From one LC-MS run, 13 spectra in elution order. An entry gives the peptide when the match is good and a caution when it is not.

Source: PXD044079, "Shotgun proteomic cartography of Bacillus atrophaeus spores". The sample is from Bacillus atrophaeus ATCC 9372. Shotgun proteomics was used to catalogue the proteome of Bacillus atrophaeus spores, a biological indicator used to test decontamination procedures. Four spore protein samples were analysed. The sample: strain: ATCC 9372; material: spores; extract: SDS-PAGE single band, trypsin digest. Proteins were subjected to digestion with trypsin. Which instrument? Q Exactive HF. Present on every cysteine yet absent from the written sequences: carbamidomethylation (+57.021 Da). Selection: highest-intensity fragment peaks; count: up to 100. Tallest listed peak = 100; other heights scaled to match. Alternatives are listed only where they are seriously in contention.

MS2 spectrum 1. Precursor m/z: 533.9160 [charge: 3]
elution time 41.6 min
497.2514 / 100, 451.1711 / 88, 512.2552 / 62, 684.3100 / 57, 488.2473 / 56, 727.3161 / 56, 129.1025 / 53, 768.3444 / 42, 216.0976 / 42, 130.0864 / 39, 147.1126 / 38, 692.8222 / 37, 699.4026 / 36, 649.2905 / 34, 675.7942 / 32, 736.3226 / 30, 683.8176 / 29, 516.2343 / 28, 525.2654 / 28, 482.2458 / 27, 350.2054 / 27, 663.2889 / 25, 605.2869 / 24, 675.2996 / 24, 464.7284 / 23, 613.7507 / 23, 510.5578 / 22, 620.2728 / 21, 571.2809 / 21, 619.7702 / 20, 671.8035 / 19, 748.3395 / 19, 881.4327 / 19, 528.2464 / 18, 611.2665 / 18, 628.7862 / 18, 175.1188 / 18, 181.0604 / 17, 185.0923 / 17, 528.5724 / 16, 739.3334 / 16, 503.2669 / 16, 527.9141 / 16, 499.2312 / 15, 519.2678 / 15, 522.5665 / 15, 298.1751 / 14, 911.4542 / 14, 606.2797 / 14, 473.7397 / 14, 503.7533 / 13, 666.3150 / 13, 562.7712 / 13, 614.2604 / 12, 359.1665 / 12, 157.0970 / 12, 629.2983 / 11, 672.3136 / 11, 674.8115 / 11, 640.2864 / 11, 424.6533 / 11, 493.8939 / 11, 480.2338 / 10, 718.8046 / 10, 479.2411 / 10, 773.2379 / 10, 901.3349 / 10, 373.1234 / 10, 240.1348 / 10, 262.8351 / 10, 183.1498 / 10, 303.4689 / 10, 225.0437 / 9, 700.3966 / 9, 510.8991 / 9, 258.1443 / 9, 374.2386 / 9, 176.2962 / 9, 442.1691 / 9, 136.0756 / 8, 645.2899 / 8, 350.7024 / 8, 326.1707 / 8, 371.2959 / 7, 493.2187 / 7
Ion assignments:
m/z 129.1025: y1-H2O
m/z 130.0864: y1-NH3
m/z 147.1126: y1
m/z 216.0976: b2
m/z 258.1443: y2-NH3
m/z 326.1707: int PVE
m/z 350.2054: y6++
m/z 374.2386: y3
m/z 442.1691: b7-H2O++
m/z 451.1711: b7++
m/z 527.9141: precursor-H2O+++
m/z 528.2464: precursor-H2O+++ iso1
m/z 562.7712: y9-NH3++
m/z 571.2809: y9++
m/z 613.7507: b10++
m/z 663.2889: b11++
m/z 683.8176: y11-H2O++
m/z 684.3100: y11-NH3++
m/z 692.8222: y11++
m/z 699.4026: y6
m/z 718.8046: b12-NH3++
m/z 727.3161: b12++
m/z 748.3395: y12-NH3++
m/z 773.2379: b6
m/z 901.3349: b7
Proposed peptide: SQQDFEKPVEVQK with a calcium ion in place of two protons (+37.947 Da); the site is not settled (90%)

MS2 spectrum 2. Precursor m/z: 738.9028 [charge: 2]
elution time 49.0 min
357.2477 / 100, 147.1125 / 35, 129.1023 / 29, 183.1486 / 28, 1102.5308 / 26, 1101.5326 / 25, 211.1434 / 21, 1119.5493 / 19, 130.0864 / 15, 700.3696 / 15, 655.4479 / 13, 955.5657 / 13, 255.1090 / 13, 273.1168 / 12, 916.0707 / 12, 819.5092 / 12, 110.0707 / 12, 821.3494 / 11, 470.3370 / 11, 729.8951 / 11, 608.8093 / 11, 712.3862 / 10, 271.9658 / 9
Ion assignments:
m/z 110.0707: Imm-H
m/z 129.1023: y1-H2O
m/z 130.0864: y1-NH3
m/z 147.1125: y1
m/z 183.1486: int IP-CO
m/z 211.1434: int IP
m/z 255.1090: b3-H2O
m/z 273.1168: b3
m/z 357.2477: y3
m/z 470.3370: y4
m/z 608.8093: b11++
m/z 655.4479: y6
m/z 729.8951: precursor-NH3++
m/z 821.3494: b7
m/z 955.5657: y8
m/z 1101.5326: b10-H2O
m/z 1102.5308: b10-NH3
m/z 1119.5493: b10
Proposed peptide: GNTFTHYGKIPLK via the M+1 peak (99%)
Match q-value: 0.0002

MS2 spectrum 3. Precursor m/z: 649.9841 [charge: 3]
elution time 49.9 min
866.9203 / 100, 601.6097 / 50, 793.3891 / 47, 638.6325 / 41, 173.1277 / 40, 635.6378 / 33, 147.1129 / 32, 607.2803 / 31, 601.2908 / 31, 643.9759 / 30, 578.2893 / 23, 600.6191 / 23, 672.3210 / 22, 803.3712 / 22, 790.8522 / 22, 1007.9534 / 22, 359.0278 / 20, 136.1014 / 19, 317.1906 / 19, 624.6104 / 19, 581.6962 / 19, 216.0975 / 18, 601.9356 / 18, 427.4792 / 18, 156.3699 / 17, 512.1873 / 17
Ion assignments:
m/z 147.1129: y1
m/z 216.0975: b2
m/z 512.1873: b8++
m/z 643.9759: precursor-H2O+++
m/z 672.3210: y11++
m/z 793.3891: y13++
m/z 866.9203: y14++
Proposed peptide: NTFIEHNEINRIPANK with a calcium ion in place of two protons (+37.947 Da) (unlocalised) (40%); alternatively anything else (60%)

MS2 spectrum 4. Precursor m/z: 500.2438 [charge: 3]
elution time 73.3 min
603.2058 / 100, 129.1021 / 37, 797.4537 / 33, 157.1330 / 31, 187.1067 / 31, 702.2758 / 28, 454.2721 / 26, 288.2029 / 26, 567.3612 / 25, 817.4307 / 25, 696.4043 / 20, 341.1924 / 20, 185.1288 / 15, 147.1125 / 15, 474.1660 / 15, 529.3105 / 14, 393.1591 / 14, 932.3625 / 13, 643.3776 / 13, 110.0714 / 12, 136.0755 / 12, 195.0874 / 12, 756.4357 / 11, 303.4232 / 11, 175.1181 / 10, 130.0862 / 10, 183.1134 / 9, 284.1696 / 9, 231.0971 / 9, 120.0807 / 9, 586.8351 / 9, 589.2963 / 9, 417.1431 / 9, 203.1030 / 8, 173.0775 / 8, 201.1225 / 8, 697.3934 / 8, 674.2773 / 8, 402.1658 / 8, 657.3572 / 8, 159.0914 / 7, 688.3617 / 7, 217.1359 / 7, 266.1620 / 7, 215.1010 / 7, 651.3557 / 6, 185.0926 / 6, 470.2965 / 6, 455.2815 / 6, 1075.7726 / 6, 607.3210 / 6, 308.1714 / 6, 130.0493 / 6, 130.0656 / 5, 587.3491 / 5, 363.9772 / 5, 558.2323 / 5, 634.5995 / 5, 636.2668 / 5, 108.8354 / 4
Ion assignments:
m/z 110.0714: Imm-H
m/z 129.1021: y1-H2O
m/z 130.0862: y1-NH3
m/z 147.1125: y1
m/z 183.1134: int VT-H2O
m/z 195.0874: int GH
m/z 201.1225: int VT
m/z 203.1030: int TE-CO
m/z 231.0971: int TE
m/z 266.1620: y2-H2O
m/z 284.1696: y2
m/z 308.1714: int LGH
m/z 341.1924: y3
m/z 417.1431: b4
m/z 454.2721: y4
m/z 474.1660: b5
m/z 567.3612: y5
m/z 603.2058: b6
m/z 674.2773: a7
m/z 696.4043: y6
m/z 702.2758: b7
m/z 797.4537: y7
m/z 932.3625: b9
Proposed peptide: M(+15.99)SAE(-18.01)GEVTEILGHK (40%); alternatively M(+15.99)S(-18.01)AEGEVTEILGHK (30%); alternatively M(+15.99)SAEGE(-18.01)VTEILGHK (20%)

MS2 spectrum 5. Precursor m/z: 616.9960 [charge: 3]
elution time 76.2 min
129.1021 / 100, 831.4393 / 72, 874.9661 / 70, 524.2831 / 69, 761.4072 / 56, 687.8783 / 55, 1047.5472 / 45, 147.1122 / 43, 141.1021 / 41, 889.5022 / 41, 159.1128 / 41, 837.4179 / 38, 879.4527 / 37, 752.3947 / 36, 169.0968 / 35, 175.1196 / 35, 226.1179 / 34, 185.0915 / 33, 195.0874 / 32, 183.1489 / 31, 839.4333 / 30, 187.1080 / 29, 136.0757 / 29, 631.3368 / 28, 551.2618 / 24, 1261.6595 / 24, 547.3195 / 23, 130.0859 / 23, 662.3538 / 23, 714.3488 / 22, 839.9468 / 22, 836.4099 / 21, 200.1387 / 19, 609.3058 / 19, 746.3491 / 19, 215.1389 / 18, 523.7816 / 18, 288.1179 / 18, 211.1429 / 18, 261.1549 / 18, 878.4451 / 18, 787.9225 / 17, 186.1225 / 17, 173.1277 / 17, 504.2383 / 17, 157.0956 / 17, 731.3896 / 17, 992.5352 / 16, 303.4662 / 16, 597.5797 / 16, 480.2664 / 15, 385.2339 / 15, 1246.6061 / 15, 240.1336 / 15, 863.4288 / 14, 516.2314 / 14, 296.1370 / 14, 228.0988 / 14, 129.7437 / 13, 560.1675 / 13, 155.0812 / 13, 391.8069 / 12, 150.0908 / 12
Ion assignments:
m/z 159.1128: a2
m/z 169.0968: b2-H2O
m/z 175.1196: y1
m/z 186.1225: y3-H2O++
m/z 187.1080: b2
m/z 288.1179: int SAE
m/z 547.3195: y5
m/z 631.3368: y12++
m/z 662.3538: y6
m/z 687.8783: y13++
m/z 752.3947: y14++
m/z 761.4072: y7
m/z 787.9225: y15++
m/z 831.4393: y16++
m/z 837.4179: b17++
m/z 874.9661: y17++
m/z 889.5022: y8
m/z 1261.6595: y12
Proposed peptide: VSSAELSDAVKVDSATIR via the M+1 peak (99%)
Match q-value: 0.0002

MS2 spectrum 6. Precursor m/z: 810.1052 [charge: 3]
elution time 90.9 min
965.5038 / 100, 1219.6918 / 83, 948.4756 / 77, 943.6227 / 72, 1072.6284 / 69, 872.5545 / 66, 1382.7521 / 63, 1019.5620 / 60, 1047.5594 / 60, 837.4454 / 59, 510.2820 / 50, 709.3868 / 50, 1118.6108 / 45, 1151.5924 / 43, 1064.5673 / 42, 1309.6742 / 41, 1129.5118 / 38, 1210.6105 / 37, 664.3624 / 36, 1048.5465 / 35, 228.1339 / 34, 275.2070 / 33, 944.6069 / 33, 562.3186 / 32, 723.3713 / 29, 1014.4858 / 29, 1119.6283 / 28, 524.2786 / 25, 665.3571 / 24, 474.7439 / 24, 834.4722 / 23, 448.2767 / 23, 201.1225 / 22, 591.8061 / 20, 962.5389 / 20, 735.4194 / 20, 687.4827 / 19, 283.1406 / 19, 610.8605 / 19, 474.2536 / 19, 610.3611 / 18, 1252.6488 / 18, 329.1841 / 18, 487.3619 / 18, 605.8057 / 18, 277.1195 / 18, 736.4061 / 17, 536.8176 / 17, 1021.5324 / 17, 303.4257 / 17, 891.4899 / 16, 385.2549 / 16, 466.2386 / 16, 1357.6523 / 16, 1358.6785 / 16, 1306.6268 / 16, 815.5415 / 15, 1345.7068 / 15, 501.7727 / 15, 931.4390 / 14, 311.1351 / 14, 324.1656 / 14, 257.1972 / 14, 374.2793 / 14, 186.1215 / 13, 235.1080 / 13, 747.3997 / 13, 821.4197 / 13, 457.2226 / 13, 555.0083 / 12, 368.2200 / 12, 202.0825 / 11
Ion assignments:
m/z 201.1225: int TV
m/z 228.1339: b2
m/z 329.1841: b3
m/z 448.2767: y4
m/z 474.2536: y8-H2O++
m/z 474.7439: y8-NH3++
m/z 501.7727: b10-NH3++
m/z 510.2820: b10++
m/z 524.2786: y9-NH3++
m/z 562.3186: y5
m/z 709.3868: y6
m/z 735.4194: b7
m/z 834.4722: b8
m/z 837.4454: y7
m/z 948.4756: y8-NH3
m/z 962.5389: b9
m/z 965.5038: y8
m/z 1019.5620: b10
m/z 1064.5673: y9
m/z 1151.5924: y10
m/z 1252.6488: y11
m/z 1309.6742: y12
m/z 1345.7068: b14-H2O
Proposed peptide: LNTVVHAVQGVGTSVQQFNTSIK via the M+1 peak (99%)
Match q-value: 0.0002

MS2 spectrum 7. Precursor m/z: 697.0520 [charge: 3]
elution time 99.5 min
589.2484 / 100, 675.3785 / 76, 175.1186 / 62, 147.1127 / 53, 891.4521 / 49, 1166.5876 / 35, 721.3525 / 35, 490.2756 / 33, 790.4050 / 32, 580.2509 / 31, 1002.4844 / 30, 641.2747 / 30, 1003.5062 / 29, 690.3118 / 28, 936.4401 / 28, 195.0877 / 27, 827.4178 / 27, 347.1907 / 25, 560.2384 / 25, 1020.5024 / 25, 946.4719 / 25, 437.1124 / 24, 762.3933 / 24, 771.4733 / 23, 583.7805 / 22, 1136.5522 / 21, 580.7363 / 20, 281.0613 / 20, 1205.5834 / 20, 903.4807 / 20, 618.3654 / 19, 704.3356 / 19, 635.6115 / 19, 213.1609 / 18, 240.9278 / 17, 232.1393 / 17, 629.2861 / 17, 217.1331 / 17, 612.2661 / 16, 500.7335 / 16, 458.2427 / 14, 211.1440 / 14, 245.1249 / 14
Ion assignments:
m/z 147.1127: y1
m/z 211.1440: b2
m/z 618.3654: y6
m/z 675.3785: y7
m/z 771.4733: b7
m/z 790.4050: y8
m/z 891.4521: y9
m/z 1002.4844: y10-H2O
m/z 1020.5024: y10
m/z 1205.5834: y12
Proposed peptide: IPLKYGVIGQETN(+0.98)GPGGLFK (90%)
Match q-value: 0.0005

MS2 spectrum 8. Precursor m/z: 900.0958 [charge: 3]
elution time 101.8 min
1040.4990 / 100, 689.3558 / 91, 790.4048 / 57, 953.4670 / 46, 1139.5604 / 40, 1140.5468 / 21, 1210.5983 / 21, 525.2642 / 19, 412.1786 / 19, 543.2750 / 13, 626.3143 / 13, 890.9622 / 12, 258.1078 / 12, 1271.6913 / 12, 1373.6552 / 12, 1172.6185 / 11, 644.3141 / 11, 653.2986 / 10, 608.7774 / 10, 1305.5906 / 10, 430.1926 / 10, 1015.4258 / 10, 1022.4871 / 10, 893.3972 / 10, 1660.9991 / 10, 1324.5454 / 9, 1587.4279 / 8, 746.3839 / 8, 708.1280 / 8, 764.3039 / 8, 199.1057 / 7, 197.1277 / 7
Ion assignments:
m/z 199.1057: int TP
m/z 258.1078: b3
m/z 412.1786: b5-H2O
m/z 430.1926: b5
m/z 525.2642: b6-H2O
m/z 543.2750: b6
m/z 626.3143: b7-H2O
m/z 689.3558: y7
m/z 790.4048: y8
m/z 953.4670: y9
m/z 1022.4871: y10-H2O
m/z 1040.4990: y10
m/z 1139.5604: y11
m/z 1210.5983: y12
m/z 1305.5906: b14-H2O
m/z 1373.6552: y13
Proposed peptide: GAEATITGAYDTTAYAVSYTPTTGGTR via the M+2 peak (90%)
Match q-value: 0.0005

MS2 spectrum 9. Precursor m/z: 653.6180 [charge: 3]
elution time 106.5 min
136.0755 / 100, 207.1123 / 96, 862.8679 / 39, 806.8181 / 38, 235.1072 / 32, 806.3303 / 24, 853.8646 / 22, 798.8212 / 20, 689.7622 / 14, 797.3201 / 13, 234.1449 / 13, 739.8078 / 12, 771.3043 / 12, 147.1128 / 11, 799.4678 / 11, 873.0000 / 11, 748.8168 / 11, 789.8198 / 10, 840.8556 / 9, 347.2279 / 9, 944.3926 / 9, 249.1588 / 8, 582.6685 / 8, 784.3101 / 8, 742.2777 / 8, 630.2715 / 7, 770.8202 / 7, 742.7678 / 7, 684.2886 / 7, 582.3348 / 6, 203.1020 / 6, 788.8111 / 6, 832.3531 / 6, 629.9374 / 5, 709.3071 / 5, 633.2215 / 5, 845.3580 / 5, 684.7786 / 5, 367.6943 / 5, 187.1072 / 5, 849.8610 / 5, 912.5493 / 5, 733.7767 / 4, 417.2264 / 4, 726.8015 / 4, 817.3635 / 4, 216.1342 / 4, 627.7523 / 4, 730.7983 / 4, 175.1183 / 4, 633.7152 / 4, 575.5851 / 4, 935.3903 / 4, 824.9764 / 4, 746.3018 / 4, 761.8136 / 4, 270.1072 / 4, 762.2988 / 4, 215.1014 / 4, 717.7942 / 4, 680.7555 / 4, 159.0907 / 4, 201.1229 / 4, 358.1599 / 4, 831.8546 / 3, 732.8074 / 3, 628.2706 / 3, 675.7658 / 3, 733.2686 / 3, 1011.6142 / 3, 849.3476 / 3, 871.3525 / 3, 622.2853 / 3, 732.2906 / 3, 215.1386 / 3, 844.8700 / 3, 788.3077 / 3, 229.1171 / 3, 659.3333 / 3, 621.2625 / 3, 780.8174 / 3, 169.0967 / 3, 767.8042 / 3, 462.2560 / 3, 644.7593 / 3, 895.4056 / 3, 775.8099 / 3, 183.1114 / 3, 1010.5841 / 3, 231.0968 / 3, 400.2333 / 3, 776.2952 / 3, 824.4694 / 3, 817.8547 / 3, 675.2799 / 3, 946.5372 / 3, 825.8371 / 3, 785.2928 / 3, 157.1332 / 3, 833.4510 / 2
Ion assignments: no ion series assigned
Proposed peptide: unknown

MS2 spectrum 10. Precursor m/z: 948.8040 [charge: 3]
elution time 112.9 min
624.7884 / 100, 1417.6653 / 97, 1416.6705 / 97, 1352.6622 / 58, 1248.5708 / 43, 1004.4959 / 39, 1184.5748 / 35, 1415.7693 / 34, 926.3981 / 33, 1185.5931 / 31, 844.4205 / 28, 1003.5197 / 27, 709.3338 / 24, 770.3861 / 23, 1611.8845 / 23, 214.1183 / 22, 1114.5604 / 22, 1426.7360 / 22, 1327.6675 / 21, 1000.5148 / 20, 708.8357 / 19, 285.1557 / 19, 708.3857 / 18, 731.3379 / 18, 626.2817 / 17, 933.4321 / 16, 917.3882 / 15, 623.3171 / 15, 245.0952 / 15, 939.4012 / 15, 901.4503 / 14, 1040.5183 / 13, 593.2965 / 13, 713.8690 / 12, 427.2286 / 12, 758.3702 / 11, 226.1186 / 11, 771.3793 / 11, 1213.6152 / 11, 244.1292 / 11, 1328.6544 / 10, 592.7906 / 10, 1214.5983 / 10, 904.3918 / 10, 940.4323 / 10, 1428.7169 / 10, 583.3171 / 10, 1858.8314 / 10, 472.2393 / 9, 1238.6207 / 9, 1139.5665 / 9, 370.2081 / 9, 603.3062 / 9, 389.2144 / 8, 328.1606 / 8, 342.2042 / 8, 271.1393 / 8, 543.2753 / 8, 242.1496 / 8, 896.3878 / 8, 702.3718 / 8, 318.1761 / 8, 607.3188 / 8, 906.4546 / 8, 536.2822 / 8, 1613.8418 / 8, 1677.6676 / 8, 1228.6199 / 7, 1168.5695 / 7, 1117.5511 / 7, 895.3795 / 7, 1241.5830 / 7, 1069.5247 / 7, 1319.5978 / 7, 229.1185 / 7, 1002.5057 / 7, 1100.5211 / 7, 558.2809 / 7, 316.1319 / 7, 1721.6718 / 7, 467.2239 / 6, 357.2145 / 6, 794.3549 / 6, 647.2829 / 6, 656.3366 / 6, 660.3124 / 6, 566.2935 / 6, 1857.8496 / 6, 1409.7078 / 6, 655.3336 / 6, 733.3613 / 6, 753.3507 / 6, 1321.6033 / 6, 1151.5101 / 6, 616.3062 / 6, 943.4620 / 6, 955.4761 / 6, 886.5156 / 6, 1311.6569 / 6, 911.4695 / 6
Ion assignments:
m/z 214.1183: int VN
m/z 226.1186: b2-H2O
m/z 229.1185: int ID
m/z 244.1292: b2
m/z 245.0952: int PM(+15.99)
m/z 271.1393: int GVN
m/z 316.1319: int APM(+15.99)
m/z 318.1761: y3
m/z 328.1606: int NVN
m/z 357.2145: b3
m/z 370.2081: int GVNV
m/z 389.2144: y4
m/z 427.2286: int VNVN
m/z 467.2239: y8++
m/z 472.2393: b4
m/z 536.2822: y5
m/z 543.2753: b5
m/z 592.7906: y11-CH4SO++
m/z 593.2965: y11-CH4SO++ iso1
m/z 607.3188: b12++
m/z 623.3171: y6
m/z 624.7884: y11++
m/z 647.2829: int PAPM(+15.99)AY
m/z 655.3336: b13-H2O++
m/z 660.3124: y12++
m/z 708.8357: y13++
m/z 709.3338: y13++ iso1
m/z 713.8690: b14++
m/z 731.3379: b7
m/z 753.3507: y7-NH3
m/z 758.3702: y14++
m/z 770.3861: y7
m/z 844.4205: b8
m/z 901.4503: b9
m/z 933.4321: y8
m/z 955.4761: b19++
m/z 1000.5148: b10
m/z 1004.4959: y9
m/z 1114.5604: b11
m/z 1151.5101: y10
m/z 1184.5748: y11-CH4SO
m/z 1213.6152: b12
m/z 1248.5708: y11
m/z 1319.5978: y12
m/z 1327.6675: b13
m/z 1352.6622: y13-CH4SO
m/z 1409.7078: b14-NH3
m/z 1416.6705: y13
m/z 1417.6653: y13 iso1
m/z 1426.7360: b14
Proposed peptide: DKIDAGMIGVNVNVPAPM(+15.99)AYFSFAGNK via the M+2 peak (99%)
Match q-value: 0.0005

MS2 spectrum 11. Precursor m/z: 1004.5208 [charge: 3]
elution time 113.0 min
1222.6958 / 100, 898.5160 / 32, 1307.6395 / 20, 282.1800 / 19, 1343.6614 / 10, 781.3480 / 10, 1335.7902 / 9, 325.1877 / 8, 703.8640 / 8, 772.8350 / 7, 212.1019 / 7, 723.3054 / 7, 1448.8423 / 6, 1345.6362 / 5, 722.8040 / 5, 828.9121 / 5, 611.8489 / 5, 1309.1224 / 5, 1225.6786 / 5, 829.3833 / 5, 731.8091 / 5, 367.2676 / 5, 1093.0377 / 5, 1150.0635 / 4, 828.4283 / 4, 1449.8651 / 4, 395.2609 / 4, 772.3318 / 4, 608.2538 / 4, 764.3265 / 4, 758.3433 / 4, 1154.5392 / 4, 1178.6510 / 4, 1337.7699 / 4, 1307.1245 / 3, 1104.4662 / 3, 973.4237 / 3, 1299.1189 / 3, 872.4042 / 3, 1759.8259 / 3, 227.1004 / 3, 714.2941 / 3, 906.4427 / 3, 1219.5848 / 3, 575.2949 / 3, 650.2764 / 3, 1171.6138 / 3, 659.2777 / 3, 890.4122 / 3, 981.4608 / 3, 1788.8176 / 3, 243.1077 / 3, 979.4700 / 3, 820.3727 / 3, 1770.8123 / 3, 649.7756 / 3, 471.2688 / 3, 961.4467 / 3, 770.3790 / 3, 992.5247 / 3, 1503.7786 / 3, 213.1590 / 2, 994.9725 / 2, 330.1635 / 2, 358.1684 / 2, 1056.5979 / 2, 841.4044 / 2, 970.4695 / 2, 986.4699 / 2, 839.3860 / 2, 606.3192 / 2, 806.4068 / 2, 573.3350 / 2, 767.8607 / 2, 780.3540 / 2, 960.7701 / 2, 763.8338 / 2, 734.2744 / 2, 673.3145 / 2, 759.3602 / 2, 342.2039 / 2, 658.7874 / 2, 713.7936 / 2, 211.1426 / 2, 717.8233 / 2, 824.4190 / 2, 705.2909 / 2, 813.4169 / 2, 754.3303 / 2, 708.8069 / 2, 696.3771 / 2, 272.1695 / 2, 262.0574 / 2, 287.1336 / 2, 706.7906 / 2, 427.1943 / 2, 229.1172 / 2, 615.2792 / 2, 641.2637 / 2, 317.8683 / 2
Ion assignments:
m/z 211.1426: int LP
m/z 212.1019: int PN
m/z 213.1590: int VL
m/z 229.1172: int EV
m/z 243.1077: int QN
m/z 272.1695: y2
m/z 287.1336: b3
m/z 325.1877: int LPN
m/z 330.1635: int TEV
m/z 358.1684: b4
m/z 395.2609: int PLLA
m/z 427.1943: b5-H2O
m/z 575.2949: y5
m/z 608.2538: b11-NH3++
m/z 611.8489: y11++
m/z 658.7874: b12-NH3++
m/z 722.8040: b13-H2O++
m/z 723.3054: b13-NH3++
m/z 731.8091: b13++
m/z 734.2744: b7
m/z 772.3318: b14-H2O++
m/z 772.8350: b14-NH3++
m/z 781.3480: b14++
m/z 829.3833: b15-NH3++
m/z 898.5160: y8
m/z 1104.4662: b10
m/z 1222.6958: y11
m/z 1335.7902: y12
m/z 1448.8423: y13
m/z 1770.8123: b16-NH3
Proposed peptide: QASASECKQNQTEVLLPNIPLLAMTPR via the M+2 peak (90%)
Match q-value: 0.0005

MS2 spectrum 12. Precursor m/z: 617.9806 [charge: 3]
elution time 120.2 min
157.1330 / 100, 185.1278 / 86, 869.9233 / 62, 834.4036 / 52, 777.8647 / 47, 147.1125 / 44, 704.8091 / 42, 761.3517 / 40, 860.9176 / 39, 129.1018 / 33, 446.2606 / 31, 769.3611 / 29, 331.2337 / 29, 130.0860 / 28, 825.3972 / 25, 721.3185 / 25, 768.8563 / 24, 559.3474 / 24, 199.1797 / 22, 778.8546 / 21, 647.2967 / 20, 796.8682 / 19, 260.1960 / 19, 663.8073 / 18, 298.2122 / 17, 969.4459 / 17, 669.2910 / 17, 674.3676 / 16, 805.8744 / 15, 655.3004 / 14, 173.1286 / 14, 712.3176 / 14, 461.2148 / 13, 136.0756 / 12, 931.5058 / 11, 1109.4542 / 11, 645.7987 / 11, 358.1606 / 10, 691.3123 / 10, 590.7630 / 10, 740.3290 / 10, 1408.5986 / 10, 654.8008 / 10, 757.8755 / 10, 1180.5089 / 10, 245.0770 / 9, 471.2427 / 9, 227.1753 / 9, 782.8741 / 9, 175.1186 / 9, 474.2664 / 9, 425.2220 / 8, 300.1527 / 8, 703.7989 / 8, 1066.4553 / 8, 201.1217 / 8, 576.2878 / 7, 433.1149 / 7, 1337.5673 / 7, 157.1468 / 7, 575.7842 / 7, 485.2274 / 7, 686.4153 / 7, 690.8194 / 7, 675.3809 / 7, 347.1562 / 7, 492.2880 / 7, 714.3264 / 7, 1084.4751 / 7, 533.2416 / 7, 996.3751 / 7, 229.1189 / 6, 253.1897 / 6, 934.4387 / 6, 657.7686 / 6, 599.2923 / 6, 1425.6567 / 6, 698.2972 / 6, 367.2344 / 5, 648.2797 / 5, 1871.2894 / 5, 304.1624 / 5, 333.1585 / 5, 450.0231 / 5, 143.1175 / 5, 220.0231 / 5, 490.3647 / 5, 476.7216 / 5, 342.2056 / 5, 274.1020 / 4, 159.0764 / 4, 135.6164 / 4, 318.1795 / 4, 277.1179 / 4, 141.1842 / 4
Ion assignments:
m/z 129.1018: y1-H2O
m/z 130.0860: y1-NH3
m/z 147.1125: y1
m/z 157.1330: a2
m/z 185.1278: b2
m/z 199.1797: int IL-CO
m/z 201.1217: int LD-CO
m/z 227.1753: int IL
m/z 229.1189: int LD
m/z 245.0770: int DE
m/z 260.1960: y2
m/z 298.2122: b3
m/z 300.1527: int IDA
m/z 331.2337: y3
m/z 358.1606: int LDE
m/z 446.2606: y4
m/z 471.2427: int ILDE
m/z 476.7216: y9-NH3++
m/z 485.2274: y9++
m/z 559.3474: y5
m/z 599.2923: y11++
m/z 654.8008: y12-H2O++
m/z 655.3004: y12-NH3++
m/z 663.8073: y12++
m/z 712.3176: y6
m/z 721.3185: y13++
m/z 768.8563: y14-H2O++
m/z 769.3611: y14-H2O++ iso1
m/z 777.8647: y14++
m/z 825.3972: y7
m/z 834.4036: y15++
m/z 860.9176: y16-H2O++
m/z 869.9233: y16++
m/z 969.4459: y9
m/z 1084.4751: y10
Proposed peptide: IAILDEIDSGLDIDALK plus a calcium ion in place of two protons (+37.947 Da), site not determined (90%)

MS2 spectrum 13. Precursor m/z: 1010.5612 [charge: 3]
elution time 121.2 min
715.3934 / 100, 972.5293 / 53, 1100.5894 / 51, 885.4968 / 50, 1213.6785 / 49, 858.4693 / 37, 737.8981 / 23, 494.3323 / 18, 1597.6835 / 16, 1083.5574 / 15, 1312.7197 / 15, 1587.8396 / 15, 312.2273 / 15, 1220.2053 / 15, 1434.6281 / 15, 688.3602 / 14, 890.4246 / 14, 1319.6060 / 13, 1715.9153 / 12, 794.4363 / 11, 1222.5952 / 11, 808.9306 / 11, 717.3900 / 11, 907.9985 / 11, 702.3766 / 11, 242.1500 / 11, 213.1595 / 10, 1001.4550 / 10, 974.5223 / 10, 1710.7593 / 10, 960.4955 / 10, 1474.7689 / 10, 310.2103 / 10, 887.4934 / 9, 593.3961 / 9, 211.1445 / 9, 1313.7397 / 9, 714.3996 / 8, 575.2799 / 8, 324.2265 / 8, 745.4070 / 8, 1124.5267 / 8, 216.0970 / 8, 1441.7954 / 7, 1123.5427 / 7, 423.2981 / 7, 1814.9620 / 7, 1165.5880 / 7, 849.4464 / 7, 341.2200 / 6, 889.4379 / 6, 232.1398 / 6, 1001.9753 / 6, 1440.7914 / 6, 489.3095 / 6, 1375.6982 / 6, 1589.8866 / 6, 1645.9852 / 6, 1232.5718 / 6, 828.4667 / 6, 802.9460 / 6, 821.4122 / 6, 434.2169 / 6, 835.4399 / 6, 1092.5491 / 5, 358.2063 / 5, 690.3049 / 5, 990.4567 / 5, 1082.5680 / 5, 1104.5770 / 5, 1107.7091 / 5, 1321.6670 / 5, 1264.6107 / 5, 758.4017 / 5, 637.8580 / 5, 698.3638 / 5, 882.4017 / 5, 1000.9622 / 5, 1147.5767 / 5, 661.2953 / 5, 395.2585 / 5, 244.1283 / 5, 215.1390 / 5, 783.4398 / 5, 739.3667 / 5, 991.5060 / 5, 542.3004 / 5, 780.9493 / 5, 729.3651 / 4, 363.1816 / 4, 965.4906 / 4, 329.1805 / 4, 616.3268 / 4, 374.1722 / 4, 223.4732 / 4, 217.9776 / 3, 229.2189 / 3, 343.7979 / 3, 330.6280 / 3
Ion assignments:
m/z 211.1445: int PL
m/z 213.1595: int VI
m/z 216.0970: int QS
m/z 232.1398: y2
m/z 242.1500: int LQ
m/z 244.1283: int VGS
m/z 310.2103: b3
m/z 324.2265: int PLI
m/z 329.1805: int IQS
m/z 341.2200: int LQV
m/z 358.2063: y7++
m/z 363.1816: y3
m/z 423.2981: b4
m/z 434.2169: y4
m/z 494.3323: b5
m/z 593.3961: b6
m/z 637.8580: b13++
m/z 698.3638: y7-NH3
m/z 702.3766: b14++
m/z 715.3934: y7
m/z 737.8981: b15++
m/z 794.4363: b16++
m/z 828.4667: y8
m/z 858.4693: b17++
m/z 885.4968: y9
m/z 907.9985: b18++
m/z 972.5293: y10
m/z 1082.5680: y11-H2O
m/z 1083.5574: y11-NH3
m/z 1100.5894: y11
m/z 1213.6785: y12
m/z 1312.7197: y13
m/z 1440.7914: y14
m/z 1441.7954: y14 iso1
m/z 1474.7689: b15
m/z 1715.9153: b17
Proposed peptide: VPLIAVGSIHTADEALQVIQSGIPLAAMGR via the M+2 peak (99%)
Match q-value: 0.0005